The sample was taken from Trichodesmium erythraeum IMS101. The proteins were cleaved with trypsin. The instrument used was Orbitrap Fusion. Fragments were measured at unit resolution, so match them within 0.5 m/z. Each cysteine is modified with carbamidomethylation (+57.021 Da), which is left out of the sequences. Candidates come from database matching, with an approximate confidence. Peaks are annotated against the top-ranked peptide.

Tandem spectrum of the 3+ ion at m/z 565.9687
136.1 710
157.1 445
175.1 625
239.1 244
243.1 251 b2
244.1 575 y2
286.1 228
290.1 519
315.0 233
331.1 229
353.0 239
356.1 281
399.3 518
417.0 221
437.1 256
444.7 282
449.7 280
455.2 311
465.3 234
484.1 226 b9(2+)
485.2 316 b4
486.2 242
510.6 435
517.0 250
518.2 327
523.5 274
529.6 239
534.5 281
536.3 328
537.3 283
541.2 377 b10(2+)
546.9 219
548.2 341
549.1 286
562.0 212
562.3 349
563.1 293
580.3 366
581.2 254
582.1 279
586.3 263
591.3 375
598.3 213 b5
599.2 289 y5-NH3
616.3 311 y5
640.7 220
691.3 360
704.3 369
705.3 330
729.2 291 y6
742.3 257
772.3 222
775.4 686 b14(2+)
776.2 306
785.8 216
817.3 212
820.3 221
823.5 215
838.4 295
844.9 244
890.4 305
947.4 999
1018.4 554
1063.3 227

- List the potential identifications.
  EINKLPASNIQEDPK (99%)